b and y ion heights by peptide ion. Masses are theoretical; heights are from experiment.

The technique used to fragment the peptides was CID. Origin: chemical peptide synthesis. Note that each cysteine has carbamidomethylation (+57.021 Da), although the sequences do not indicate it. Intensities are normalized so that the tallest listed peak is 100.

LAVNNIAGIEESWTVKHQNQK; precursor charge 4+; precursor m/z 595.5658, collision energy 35
  185.128 5 (b_2)
  195.111 1 (y_3++)
  259.140 1 (y_4++)
  261.480 1 (y_6+++)
  275.171 1 (y_2)
  284.197 1 (b_3)
  294.503 2 (y_7+++)
  327.670 1 (y_5++)
  328.186 4 (y_8+++)
  389.214 1 (y_3)
  390.212 1 (y_9+++)
  398.240 1 (b_4)
  419.223 1 (y_10+++)
  441.251 3 (y_7++)
  462.237 2 (y_11+++)
  505.251 4 (y_12+++)
  512.283 15 (b_5)
  517.273 5 (y_4)
  542.946 6 (y_13+++)
  561.953 15 (y_14+++)
  585.632 13 (y_15+++)
  621.664 1 (b_17+++)
  623.327 6 (y_16+++)
  625.367 7 (b_6)
  628.331 10 (y_10++)
  654.332 3 (y_5)
  664.350 2 (b_18+++)
  692.852 15 (y_11++)
  696.404 4 (b_7)
  699.355 22 (y_18+++)
  702.364 2 (b_19+++)
  732.378 100 (y_19+++)
  745.050 35 (b_20+++)
  753.425 12 (b_8)
  756.057 19 (y_20+++)
  757.373 31 (y_12++)
  782.427 1 (y_6)
  813.915 7 (y_13++)
  842.426 56 (y_14++)
  863.462 1 (b_16++)
  866.509 2 (b_9)
  877.945 67 (y_15++)
  881.495 1 (y_7)
  934.487 5 (y_16++)
  991.508 8 (y_17++)
  995.552 1 (b_10)
  1048.530 2 (y_18++)
  1124.595 1 (b_11)
  1211.627 1 (b_12)

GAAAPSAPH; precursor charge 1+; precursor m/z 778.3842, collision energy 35
  253.130 25 (y_2)
  271.140 1 (b_4)
  324.167 4 (y_3)
  368.193 2 (b_5)
  411.199 6 (y_4)
  455.225 6 (b_6)
  508.251 100 (y_5)
  526.262 39 (b_7)
  579.289 16 (y_6)
  623.315 4 (b_8)
  650.326 8 (y_7)

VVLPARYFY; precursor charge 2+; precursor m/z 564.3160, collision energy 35
  182.081 3 (y_1)
  199.144 26 (b_2)
  312.228 28 (b_3)
  329.150 3 (y_2)
  360.179 1 (y_5++)
  400.245 1 (b_7++)
  408.706 18 (y_6++)
  465.248 79 (y_7++)
  473.779 9 (b_8++)
  480.318 1 (b_5)
  492.213 1 (y_3)
  514.782 1 (y_8++)
  636.419 2 (b_6)
  648.314 1 (y_4)
  719.351 2 (y_5)
  799.482 4 (b_7)
  816.404 100 (y_6)
  929.488 34 (y_7)
  946.551 10 (b_8)
  1028.556 1 (y_8)

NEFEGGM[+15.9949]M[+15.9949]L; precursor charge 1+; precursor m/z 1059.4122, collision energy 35
  391.161 6 (b_3)
  426.173 16 (y_3)
  483.194 12 (y_4)
  520.204 19 (b_4)
  540.216 62 (y_5)
  577.225 2 (b_5)
  634.247 5 (b_6)
  669.258 35 (y_6)
  781.282 28 (b_7)
  816.327 100 (y_7)
  928.318 40 (b_8)
  945.369 13 (y_8)

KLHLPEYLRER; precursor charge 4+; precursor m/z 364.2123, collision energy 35
  127.087 1 (b_3+++)
  154.092 1 (y_3+++)
  175.119 3 (y_1)
  190.126 1 (b_3++)
  191.787 1 (y_4+++)
  197.132 1 (b_5+++)
  230.635 1 (y_3++)
  242.186 1 (b_2)
  246.668 6 (b_4++)
  287.177 1 (y_4++)
  289.156 1 (y_6+++)
  294.501 2 (b_7+++)
  295.195 1 (b_5++)
  304.162 1 (y_2)
  321.507 81 (y_7+++)
  332.196 1 (b_8+++)
  359.716 1 (b_6++)
  368.709 5 (y_5++)
  379.245 13 (b_3)
  384.229 1 (b_9+++)
  404.888 3 (y_9+++)
  427.243 1 (b_10+++)
  433.230 10 (y_6++)
  441.248 1 (b_7++)
  442.582 20 (y_10+++)
  460.263 5 (y_3)
  481.756 100 (y_7++)
  492.329 3 (b_4)
  538.298 6 (y_8++)
  573.347 1 (y_4)
  589.382 1 (b_5)
  640.362 1 (b_10++)
  663.370 1 (y_10++)
  736.410 1 (y_5)
  865.453 1 (y_6)

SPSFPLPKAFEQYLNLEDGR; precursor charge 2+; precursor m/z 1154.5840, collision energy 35
  347.167 3 (y_3)
  419.193 3 (b_4)
  476.210 7 (y_4)
  516.245 3 (b_5)
  589.294 8 (y_5)
  601.316 5 (b_11++)
  629.329 11 (b_6)
  692.331 1 (y_11++)
  703.337 24 (y_6)
  726.382 1 (b_7)
  727.849 1 (y_12++)
  791.897 2 (y_13++)
  816.421 17 (y_7)
  840.423 94 (y_14++)
  854.477 7 (b_8)
  860.441 2 (b_15++)
  896.965 6 (y_15++)
  916.983 2 (b_16++)
  925.514 10 (b_9)
  979.484 23 (y_8)
  981.504 8 (b_17++)
  1039.017 3 (b_18++)
  1072.583 11 (b_10)
  1107.543 27 (y_9)
  1111.068 11 (y_19++)
  1201.625 10 (b_11)
  1236.585 25 (y_10)
  1329.684 7 (b_12)
  1383.654 45 (y_11)
  1454.691 55 (y_12)
  1492.747 6 (b_13)
  1582.786 7 (y_13)
  1605.831 9 (b_14)
  1679.839 100 (y_14)
  1719.874 3 (b_15)
  1792.923 8 (y_15)
  1832.958 3 (b_16)
  1889.976 37 (y_16)
  1962.001 5 (b_17)

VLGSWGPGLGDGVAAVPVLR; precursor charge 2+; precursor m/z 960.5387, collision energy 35
  270.181 1 (b_3)
  288.203 1 (y_2)
  357.213 1 (b_4)
  387.271 1 (y_3)
  484.324 100 (y_4)
  527.306 1 (y_11++)
  543.293 4 (b_5)
  583.393 24 (y_5)
  600.314 3 (b_6)
  612.359 1 (y_13++)
  654.430 16 (y_6)
  660.885 15 (y_14++)
  689.396 12 (y_15++)
  697.367 1 (b_7)
  725.467 30 (y_7)
  754.388 2 (b_8)
  782.436 12 (y_16++)
  824.535 3 (y_8)
  825.952 3 (y_17++)
  854.462 14 (y_18++)
  867.472 13 (b_9)
  881.557 25 (y_9)
  911.005 2 (y_19++)
  924.494 4 (b_10)
  996.584 12 (y_10)
  1039.521 12 (b_11)
  1053.605 55 (y_11)
  1096.542 2 (b_12)
  1166.689 6 (y_12)
  1195.611 10 (b_13)
  1223.711 3 (y_13)
  1266.648 6 (b_14)
  1320.763 45 (y_14)
  1337.685 9 (b_15)
  1377.785 35 (y_15)
  1436.753 41 (b_16)
  1533.806 1 (b_17)
  1563.864 2 (y_16)
  1632.874 2 (b_18)
  1650.896 1 (y_17)
  1707.918 1 (y_18)
  1745.958 3 (b_19)
  1821.002 1 (y_19)

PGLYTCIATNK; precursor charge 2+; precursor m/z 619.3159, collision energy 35
  261.156 8 (y_2)
  268.166 36 (b_3)
  362.203 26 (y_3)
  404.205 4 (y_7++)
  431.229 24 (b_4)
  433.241 38 (y_4)
  485.737 2 (y_8++)
  532.277 10 (b_5)
  542.279 3 (y_9++)
  546.325 16 (y_5)
  570.790 3 (y_10++)
  692.307 9 (b_6)
  706.355 37 (y_6)
  805.391 25 (b_7)
  807.403 100 (y_7)
  876.428 29 (b_8)
  970.466 95 (y_8)
  977.476 11 (b_9)
  1083.550 30 (y_9)
  1091.519 8 (b_10)
  1140.572 33 (y_10)

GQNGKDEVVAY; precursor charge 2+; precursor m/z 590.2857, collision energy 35
  182.081 11 (y_1)
  186.087 2 (b_2)
  243.127 1 (b_5++)
  253.118 32 (y_2)
  300.130 2 (b_3)
  352.187 7 (y_3)
  357.152 1 (b_4)
  365.162 1 (b_7++)
  412.213 1 (y_7++)
  414.696 2 (b_8++)
  451.255 4 (y_4)
  464.230 27 (b_9++)
  485.247 4 (b_5)
  497.746 1 (y_9++)
  499.749 100 (b_10++)
  561.775 1 (y_10++)
  600.274 1 (b_6)
  695.325 1 (y_6)
  729.316 2 (b_7)
  823.420 1 (y_7)
  828.385 22 (b_8)
  880.441 2 (y_8)
  927.453 64 (b_9)
  994.484 6 (y_9)
  998.490 16 (b_10)

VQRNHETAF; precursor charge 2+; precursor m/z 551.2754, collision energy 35
  166.086 2 (y_1)
  228.134 2 (b_2)
  237.123 3 (y_2)
  318.172 4 (b_5++)
  338.171 3 (y_3)
  382.694 19 (b_6++)
  384.235 4 (b_3)
  433.217 62 (b_7++)
  437.712 3 (y_7++)
  467.214 2 (y_4)
  468.736 100 (b_8++)
  498.278 5 (b_4)
  501.741 4 (y_8++)
  604.273 2 (y_5)
  635.337 17 (b_5)
  718.315 2 (y_6)
  764.380 22 (b_6)
  865.427 2 (b_7)
  874.417 5 (y_7)
  936.465 1 (b_8)
  1002.475 1 (y_8)